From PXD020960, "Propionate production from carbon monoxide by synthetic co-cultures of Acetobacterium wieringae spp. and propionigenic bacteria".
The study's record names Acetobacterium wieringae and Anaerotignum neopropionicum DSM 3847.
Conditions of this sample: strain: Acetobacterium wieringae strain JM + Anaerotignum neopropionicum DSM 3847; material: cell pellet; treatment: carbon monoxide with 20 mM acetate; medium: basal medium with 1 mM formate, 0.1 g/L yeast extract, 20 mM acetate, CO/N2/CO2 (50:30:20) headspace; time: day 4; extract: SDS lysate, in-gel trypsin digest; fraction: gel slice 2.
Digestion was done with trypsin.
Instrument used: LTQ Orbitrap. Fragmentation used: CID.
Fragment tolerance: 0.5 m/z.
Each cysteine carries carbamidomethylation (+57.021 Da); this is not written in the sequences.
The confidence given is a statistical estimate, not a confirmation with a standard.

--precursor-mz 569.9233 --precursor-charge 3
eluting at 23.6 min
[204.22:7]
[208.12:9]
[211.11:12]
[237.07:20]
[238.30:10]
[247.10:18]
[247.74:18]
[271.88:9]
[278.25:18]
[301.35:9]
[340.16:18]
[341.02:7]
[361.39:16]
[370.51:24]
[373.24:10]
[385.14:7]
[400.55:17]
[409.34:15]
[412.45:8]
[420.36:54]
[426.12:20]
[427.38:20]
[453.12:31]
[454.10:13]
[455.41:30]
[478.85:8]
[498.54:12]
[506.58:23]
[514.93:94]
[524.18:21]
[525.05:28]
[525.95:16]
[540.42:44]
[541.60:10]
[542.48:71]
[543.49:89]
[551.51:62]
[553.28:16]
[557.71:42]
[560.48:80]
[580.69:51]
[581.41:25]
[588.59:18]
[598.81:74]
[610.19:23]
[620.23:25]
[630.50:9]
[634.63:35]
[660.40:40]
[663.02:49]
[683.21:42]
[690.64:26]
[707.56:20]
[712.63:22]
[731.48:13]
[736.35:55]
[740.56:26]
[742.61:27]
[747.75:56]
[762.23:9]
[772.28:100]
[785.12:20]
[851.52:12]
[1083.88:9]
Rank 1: AREDMHNASALAGM[Oxidation]AF
Probability: 99%
PTMs: oxidation on M14 | Molecular formula: C70H110N22O24S2 | Calculated mass: 1706.7505 Da | Bond coverage: 8 of 15 | Precursor neutral mass: 1706.748 Da | Peptide ends: one end was not made by the enzyme | Order not shown by the fragments: A1-M5, H6-S9
Explained peaks: 211.11 b2-NH3 | 237.07 y2 | 340.16 b3-NH3 | 506.58 b9^2 | 514.93 b15^3 | 542.48 b10^2 | 553.28 y11^2 | 598.81 b11^2 | 634.63 b12^2 | 663.02 b13^2 | 736.35 b14^2 | 772.28 b15^2